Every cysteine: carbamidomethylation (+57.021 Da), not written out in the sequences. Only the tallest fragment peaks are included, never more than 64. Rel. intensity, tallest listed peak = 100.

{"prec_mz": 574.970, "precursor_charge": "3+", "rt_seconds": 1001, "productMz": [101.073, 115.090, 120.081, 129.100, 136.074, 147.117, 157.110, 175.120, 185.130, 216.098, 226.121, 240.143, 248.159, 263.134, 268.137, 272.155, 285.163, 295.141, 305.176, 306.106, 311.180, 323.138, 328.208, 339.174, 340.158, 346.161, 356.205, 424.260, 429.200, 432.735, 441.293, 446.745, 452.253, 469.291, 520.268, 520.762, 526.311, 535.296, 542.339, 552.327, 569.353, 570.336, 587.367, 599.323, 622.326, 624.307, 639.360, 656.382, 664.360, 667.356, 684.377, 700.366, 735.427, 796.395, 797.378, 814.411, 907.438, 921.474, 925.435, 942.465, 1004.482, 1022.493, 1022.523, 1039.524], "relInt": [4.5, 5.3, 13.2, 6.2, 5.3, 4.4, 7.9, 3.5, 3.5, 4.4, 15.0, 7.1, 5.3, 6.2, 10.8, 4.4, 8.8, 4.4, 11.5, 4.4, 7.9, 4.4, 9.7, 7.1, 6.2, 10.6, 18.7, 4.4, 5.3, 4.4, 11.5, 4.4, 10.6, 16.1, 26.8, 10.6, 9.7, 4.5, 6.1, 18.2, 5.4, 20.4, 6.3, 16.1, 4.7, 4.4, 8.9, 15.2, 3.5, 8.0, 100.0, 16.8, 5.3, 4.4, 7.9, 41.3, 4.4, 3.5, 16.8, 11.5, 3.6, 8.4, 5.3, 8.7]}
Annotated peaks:
248.159 → y2 +TK
452.253 → y4 +FG
599.323 → y5 +F
700.366 → y6 +T
814.411 → y7 +N
942.465 → y8 +Q
1039.524 → y9 +P
520.268 → y9²⁺
285.163 → b2 +RQ
356.205 → b3 +A
469.291 → b4 +I
570.336 → b5 +T
684.377 → b6 +N
796.395 → y7-H2O
797.378 → y7-NH3
925.435 → y8-NH3
1022.493 → y9-NH3
268.137 → b2-NH3
339.174 → b3-NH3
552.327 → b5-H2O
667.356 → b6-NH3
328.208 → a3
441.293 → a4
542.339 → a5
656.382 → a6
185.130 → internal AI
216.098 → internal TN
226.121 → internal PQ
120.081 → imm. F
Putative IDs:
* RQAITNPQNTFFGTK 99%
Intensity explained: 69%
Bond coverage: 11 of 14
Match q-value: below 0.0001

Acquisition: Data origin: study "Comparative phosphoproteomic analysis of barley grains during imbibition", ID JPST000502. Enzyme: trypsin. The measurements were made on TripleTOF 5600.